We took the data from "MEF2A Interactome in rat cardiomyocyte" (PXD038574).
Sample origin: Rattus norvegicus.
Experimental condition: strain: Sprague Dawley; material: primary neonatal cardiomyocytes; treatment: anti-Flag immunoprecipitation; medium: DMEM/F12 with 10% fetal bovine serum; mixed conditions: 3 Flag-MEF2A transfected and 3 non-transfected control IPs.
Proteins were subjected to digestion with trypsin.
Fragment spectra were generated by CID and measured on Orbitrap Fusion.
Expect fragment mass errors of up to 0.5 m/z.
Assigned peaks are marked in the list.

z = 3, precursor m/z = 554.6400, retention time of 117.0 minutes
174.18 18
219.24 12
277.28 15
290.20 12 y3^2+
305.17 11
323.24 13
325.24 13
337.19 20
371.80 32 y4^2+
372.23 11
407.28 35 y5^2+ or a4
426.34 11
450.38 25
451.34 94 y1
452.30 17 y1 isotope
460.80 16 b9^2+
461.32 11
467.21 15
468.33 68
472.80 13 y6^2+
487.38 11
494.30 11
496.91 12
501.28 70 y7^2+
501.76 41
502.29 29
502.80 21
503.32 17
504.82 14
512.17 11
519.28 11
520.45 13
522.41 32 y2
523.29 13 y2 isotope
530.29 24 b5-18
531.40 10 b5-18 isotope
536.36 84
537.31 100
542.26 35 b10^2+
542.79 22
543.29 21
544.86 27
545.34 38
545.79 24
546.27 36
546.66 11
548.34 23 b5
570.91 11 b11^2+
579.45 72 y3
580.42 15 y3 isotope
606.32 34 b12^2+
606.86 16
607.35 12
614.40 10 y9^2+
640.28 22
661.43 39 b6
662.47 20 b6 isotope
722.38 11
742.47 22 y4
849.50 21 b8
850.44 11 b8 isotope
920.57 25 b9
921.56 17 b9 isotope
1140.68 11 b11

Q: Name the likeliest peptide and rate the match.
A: YSALILGMAYGAK[+304.2054]
How sure: confident
Also possible: nothing close

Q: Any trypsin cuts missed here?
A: None were missed.

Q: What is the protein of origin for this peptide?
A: ATP synthase F(0) complex subunit e, mitochondrial (Atp5me, P29419), residues 16 to 28.